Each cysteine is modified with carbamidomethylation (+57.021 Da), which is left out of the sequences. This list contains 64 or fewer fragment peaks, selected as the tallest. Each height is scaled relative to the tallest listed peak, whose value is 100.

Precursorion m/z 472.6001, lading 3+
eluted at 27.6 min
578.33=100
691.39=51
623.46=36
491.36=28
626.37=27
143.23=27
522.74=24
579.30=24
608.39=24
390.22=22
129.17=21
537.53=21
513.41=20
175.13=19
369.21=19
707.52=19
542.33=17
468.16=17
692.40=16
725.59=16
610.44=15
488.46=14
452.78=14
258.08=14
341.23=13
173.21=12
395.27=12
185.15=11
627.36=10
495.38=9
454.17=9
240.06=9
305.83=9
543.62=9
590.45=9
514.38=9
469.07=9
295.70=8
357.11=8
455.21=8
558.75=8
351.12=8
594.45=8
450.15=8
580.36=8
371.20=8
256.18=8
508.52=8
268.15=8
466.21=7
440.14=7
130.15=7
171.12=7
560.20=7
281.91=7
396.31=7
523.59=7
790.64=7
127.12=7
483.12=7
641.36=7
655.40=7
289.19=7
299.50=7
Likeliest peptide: EKPGTIVISTSQR
How sure: almost certain, 99%
Other candidates: nothing close
Modifications: none
Calculated monoisotopic mass: 1414.7780 Da
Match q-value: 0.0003
Neutral mass: 1414.778 Da
Residues whose order the peaks leave open: E1-K2, P3-I6, S11-Q12
Peak annotations: y1 175.13; y3 390.22; y4 491.36; y5 578.33; y6 691.39; b2 258.08; b6 626.37; b7 725.59; y5-H2O 560.20; b6-H2O 608.39; y5 13C 579.30; b6 13C 627.36; y6 13C 692.40

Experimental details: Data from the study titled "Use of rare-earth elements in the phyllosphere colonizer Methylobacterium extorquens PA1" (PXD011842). Organism: Methylorubrum extorquens PA1. Recorded for this sample: strain: PA1; material: bacterial cells. Digestion enzyme: trypsin. For these measurements the instrument was Orbitrap Fusion and fragmentation was done by HCD. Low-resolution MS/MS; allow 0.5 m/z on fragment masses.